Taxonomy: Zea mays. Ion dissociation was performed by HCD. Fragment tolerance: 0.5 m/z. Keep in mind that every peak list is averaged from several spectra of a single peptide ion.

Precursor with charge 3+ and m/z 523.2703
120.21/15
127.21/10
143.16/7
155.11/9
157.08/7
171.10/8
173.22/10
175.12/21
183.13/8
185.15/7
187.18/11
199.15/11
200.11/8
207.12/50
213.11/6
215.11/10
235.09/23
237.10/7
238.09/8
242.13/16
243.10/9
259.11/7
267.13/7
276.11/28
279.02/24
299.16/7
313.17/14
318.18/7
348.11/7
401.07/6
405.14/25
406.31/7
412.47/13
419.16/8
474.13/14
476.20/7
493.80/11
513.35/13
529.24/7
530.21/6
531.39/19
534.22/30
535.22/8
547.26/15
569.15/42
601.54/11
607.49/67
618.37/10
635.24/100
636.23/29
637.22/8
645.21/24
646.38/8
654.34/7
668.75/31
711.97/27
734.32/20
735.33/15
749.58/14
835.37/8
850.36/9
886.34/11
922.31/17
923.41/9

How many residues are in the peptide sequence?
14 amino acid residues.

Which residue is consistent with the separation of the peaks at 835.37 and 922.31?
Peak-to-peak difference 86.94; matches serine (S), residue mass 87.03.

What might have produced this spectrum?
1. SFLQAVSTVTEETR [confident, 99%]

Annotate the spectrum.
[(635.24, "y(5)"), (207.12, "a(2)"), (534.22, "y(4)"), (636.23, "y(5) iso1"), (276.11, "y(2)"), (405.14, "y(3)"), (235.09, "b(2)"), (175.12, "y(1)"), (734.32, "y(6)"), (922.31, "y(8)"), (547.26, "b(5)"), (923.41, "y(8) iso1"), (535.22, "y(4) iso1"), (835.37, "y(7)"), (348.11, "b(3)"), (476.20, "b(4)"), (406.31, "y(3) iso1"), (259.11, "y(2)-NH3"), (529.24, "b(5)-H2O"), (157.08, "y(1)-H2O"), (318.18, "y(5)²⁺")]

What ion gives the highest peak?
The identity of the m/z 635.24 peak is y(5): the last 5 residues (TEETR), charge 1+.

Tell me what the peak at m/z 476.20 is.
The identity of the m/z 476.20 peak is b(4): the first 4 residues (SFLQ), charge 1+.

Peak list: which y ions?
y1, y2, y3, y4, y5, y6, y7 and y8.